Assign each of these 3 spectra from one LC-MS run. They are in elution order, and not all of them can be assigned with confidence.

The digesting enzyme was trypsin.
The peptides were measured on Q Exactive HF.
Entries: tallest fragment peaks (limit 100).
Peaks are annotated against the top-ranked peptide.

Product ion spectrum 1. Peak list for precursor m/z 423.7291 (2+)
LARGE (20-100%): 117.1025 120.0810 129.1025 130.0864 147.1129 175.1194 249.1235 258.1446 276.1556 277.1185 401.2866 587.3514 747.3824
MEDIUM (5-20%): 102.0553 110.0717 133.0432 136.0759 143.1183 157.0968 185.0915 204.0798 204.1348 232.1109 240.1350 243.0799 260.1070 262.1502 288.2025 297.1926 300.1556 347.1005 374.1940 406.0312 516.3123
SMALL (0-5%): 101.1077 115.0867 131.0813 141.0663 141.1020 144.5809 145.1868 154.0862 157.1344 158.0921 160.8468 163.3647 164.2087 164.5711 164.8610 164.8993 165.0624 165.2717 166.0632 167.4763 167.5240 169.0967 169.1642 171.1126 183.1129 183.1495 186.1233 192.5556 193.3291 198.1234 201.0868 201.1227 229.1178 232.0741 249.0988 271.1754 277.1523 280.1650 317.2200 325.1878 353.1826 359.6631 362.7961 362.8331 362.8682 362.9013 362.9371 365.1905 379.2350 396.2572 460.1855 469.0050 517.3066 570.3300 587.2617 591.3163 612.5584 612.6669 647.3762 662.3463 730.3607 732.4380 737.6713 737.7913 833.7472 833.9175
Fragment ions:
immonium C(cam)	133.04
y1-NH3	158.09
y1	175.12
a2	232.11
b2	260.11
y2-NH3	271.18
y2	288.20
int. ADL	300.16
int. C(+57.02)AD	347.10
y6-H2O 2+	365.19
y6 2+	374.19
y3	401.29
int. C(+57.02)ADL	460.19
y4	516.31
y5-NH3	570.33
y5	587.35
y6-NH3	730.36
y6	747.38
Candidates:
#1 VC(+57.02)ADLIR, fairly high, 95%
Calculated mass: 845.4429 Da
Cleavages seen: 6 of 6

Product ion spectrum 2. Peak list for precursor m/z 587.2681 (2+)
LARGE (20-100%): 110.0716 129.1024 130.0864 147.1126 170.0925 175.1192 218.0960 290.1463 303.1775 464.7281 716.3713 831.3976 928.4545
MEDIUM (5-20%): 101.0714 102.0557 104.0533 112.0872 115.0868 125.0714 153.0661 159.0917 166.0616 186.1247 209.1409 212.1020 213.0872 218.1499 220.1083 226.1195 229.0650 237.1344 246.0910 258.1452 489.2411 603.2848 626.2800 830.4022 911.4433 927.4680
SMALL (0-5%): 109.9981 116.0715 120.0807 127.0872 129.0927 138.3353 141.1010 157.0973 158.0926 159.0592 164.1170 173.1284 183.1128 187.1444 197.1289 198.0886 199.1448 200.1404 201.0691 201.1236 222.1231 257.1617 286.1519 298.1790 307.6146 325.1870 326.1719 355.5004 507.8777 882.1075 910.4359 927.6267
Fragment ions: -
Candidates: not identified

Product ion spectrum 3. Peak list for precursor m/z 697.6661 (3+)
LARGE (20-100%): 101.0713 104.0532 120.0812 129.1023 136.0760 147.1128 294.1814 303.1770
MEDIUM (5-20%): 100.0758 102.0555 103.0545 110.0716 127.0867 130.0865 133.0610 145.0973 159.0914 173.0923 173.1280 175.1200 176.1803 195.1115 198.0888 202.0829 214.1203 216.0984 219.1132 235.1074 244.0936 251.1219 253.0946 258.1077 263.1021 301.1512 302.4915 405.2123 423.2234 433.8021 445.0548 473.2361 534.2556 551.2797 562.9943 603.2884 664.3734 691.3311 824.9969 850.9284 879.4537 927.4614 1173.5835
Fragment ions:
immonium Q	101.07
immonium E	102.06
immonium M	104.05
immonium F	120.08
y1-H2O	129.10
y1-NH3	130.09
a2	145.10
y1	147.11
b2	173.09
int. QS-H2O	198.09
int. SN	202.08
int. NV	214.12
int. QS	216.10
int. FA	219.11
int. FD-CO	235.11
int. DQ	244.09
int. QE	258.11
int. FD	263.10
y2	294.18
int. SNV	301.15
y3-H2O	405.21
y3	423.22
b5	473.24
y4-NH3	534.26
y4	551.28
y5	664.37
y7	879.45
Candidates:
#1 ATSNVFAMFDQSQIQEFK, high, 99%
Calculated mass: 2089.9779 Da
Cleavages seen: 8 of 17